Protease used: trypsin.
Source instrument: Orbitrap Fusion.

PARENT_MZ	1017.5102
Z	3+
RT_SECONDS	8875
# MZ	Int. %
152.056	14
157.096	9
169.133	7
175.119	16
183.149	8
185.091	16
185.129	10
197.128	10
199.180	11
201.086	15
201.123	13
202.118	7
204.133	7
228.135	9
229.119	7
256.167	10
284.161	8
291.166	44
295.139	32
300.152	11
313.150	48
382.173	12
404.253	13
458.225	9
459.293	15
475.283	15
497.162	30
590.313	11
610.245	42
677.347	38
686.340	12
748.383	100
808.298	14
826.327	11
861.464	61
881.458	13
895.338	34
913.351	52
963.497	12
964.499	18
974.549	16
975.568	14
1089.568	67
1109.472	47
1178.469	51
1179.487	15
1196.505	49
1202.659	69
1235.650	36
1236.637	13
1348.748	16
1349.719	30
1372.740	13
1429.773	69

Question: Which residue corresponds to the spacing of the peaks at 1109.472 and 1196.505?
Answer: Gap of 87.033 observed, consistent with residue mass 87.032 for serine (S).

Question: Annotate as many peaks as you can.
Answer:
204.133  y2
291.166  y3
404.253  y4
475.283  y5
590.313  y6
677.347  y7
748.383  y8
861.464  y9
974.549  y10
1089.568  y11
1202.659  y12
1429.773  y15
497.162  b4
610.245  b5
826.327  b7
913.351  b8
1109.472  b10
1196.505  b11
895.338  b8-H2O
157.096  int SP-CO
169.133  int PV-CO
185.091  int SP
185.129  int IA
197.128  int PV
201.123  int IS
228.135  int LGG
229.119  int DI
284.161  int SPV
295.139  int PSQ-H2O
300.152  int DAI
313.150  int PSQ

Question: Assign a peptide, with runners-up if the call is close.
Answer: EDHDITDSPVSPSQLGGIIDLIASDAISGK 99%

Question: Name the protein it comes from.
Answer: Aspartyl/glutamyl-tRNA(Asn/Gln) amidotransferase subunit B (gatB, Q5LPK1, Ruegeria pomeroyi), residues 385 to 414.

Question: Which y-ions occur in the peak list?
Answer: y2, y3, y4, y5, y6, y7, y8, y9, y10, y11, y12 and y15.

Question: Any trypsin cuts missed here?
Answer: None.